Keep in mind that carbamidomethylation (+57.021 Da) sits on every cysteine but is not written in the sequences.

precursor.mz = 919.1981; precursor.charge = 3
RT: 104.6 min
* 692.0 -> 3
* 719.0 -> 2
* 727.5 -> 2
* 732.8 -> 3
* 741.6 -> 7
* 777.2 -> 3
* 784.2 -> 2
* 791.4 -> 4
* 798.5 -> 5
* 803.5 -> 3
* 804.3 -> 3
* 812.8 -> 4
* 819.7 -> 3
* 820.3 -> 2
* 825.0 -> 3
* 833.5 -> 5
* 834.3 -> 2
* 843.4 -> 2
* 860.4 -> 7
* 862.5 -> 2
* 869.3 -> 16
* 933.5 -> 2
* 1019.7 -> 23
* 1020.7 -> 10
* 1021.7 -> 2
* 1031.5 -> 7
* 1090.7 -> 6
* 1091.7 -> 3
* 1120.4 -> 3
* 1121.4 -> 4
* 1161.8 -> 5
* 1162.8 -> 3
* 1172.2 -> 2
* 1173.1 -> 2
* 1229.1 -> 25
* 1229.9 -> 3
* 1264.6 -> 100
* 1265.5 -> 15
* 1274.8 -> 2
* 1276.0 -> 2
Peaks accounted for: 1019.7 y10, 1090.7 y11 +A, 1161.8 y12 +A, 1274.8 y13 +I, 869.3 b16++, 1229.1 b23++, 1264.6 y24++ or b24++, 1020.7 y10 13C, 1091.7 y11 13C, 1162.8 y12 13C
Top hit: DLKEVRETIIANVIAAPARPNAIAPL - 0.90
PTMs: none
Molecular formula: C123H211N35O36
Calculated mass: 2754.5756 Da
Precursor mass error: -1.1 ppm
Bond coverage: 5 of 25
From protein: Large ribosomal subunit protein uL10 (rpp0, O74864)
Organism: Schizosaccharomyces pombe
Precursor neutral mass: 2754.572 Da
Order not fixed by the main ion series: D1-V13, P17-I23, A24-L26

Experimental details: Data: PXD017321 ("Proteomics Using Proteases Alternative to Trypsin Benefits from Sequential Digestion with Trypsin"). The sample originates from Schizosaccharomyces pombe OY26. Recorded for this sample: strain: oy26; material: whole cell lysate; extract: in-gel digest with AspN. The proteins had been digested by Asp-N. Mass spectrometer: LTQ Orbitrap Elite. Fragmentation method: CID. Low-resolution MS/MS; allow 0.5 m/z on fragment masses.